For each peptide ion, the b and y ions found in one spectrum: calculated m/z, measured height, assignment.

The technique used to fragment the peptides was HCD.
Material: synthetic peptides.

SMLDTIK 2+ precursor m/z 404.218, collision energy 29
147.11 = 168 [y(1)+]
219.08 = 187 [b(2)+]
260.20 = 121 [y(2)+]
295.18 = 4 [y(5)++]
332.16 = 6 [b(3)+]
360.70 = 15 [y(6)++]
361.24 = 197 [y(3)+]
476.27 = 244 [y(4)+]
589.36 = 999 [y(5)+]
720.40 = 111 [y(6)+]

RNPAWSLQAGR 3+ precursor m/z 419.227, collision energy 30
175.12 = 260 [y(1)+]
184.61 = 60 [b(3)++]
216.12 = 19 [y(4)++]
220.12 = 49 [b(4)++]
232.14 = 151 [y(2)+]
271.15 = 707 [b(2)+]
272.66 = 20 [y(5)++]
303.18 = 552 [y(3)+]
313.16 = 51 [b(5)++]
356.68 = 19 [b(6)++]
413.22 = 160 [b(7)++]
431.24 = 999 [y(4)+]
439.24 = 878 [b(4)+]
544.32 = 382 [y(5)+]
625.32 = 280 [b(5)+]
631.35 = 642 [y(6)+]
712.35 = 479 [b(6)+]
817.43 = 264 [y(7)+]
825.44 = 72 [b(7)+]

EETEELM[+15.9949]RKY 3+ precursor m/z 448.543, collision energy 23
182.08 = 22 [y(1)+]
259.09 = 27 [b(2)+]
307.16 = 21 [y(4)++]
310.18 = 4 [y(2)+]
360.14 = 11 [b(3)+]
363.70 = 87 [y(5)++]
428.22 = 267 [y(6)++]
492.74 = 365 [y(7)++]
543.27 = 999 [y(8)++]
607.79 = 44 [y(9)++]
613.31 = 14 [y(4)+]
726.40 = 4 [y(5)+]
855.44 = 8 [y(6)+]

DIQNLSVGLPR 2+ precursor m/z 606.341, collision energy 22
175.12 = 20 [y(1)+]
229.12 = 200 [b(2)+]
272.17 = 611 [y(2)+]
357.18 = 223 [b(3)+]
385.26 = 140 [y(3)+]
442.28 = 527 [y(4)+]
471.22 = 208 [b(4)+]
492.29 = 566 [y(9)++]
541.35 = 243 [y(5)+]
548.83 = 13 [y(10)++]
584.30 = 447 [b(5)+]
628.38 = 999 [y(6)+]
671.34 = 73 [b(6)+]
741.46 = 207 [y(7)+]
770.40 = 26 [b(7)+]
827.43 = 83 [b(8)+]
855.50 = 469 [y(8)+]
940.51 = 113 [b(9)+]
983.56 = 212 [y(9)+]
1037.56 = 5 [b(10)+]